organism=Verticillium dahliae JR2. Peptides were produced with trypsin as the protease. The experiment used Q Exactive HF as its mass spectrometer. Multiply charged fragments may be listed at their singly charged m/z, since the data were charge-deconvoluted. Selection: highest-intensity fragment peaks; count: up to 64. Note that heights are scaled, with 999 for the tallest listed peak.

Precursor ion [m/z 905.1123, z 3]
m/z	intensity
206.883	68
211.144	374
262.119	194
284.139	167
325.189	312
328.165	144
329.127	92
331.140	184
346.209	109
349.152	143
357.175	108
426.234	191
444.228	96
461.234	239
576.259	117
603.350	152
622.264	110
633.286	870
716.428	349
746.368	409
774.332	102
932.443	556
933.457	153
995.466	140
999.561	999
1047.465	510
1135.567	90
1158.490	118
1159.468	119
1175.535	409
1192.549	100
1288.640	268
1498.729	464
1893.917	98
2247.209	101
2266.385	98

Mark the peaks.
| m/z | ion |
|---|---|
| 633.29 | y6 |
| 932.44 | y8 |
| 1047.47 | y9 |
| 1498.73 | y13 |
| 1175.54 | y10 |
| 746.37 | y7 |
| 211.14 | internal PL |
| 325.19 | internal PLN |
| 1288.64 | y11 |
| 461.23 | y4 |
| 262.12 | b2 |
| 426.23 | internal PLNT |
| 331.14 | b3-H2O |
| 349.15 | b3 |
| 1158.49 | y10-NH3 |
| 576.26 | y5 |
| 622.26 | b5 |
| 346.21 | y3 |
| 357.18 | internal LQD |
| 444.23 | b4-H2O |
| 329.13 | internal C(cam)PA |

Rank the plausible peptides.
- FNSLC(cam)PAPLNTPLLQDWLGDDQAK 0.99

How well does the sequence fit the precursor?
Taking 905.1145 as the calculated m/z, the error equals -2.5 ppm.

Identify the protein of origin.
3-oxoacyl-[acyl-carrier-protein] reductase (BJF96_g6287, A0A366NFM8), residues 198 to 221.

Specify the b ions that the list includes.
b2, b3 and b5.

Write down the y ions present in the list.
y3, y4, y5, y6, y7, y8, y9, y10, y11 and y13.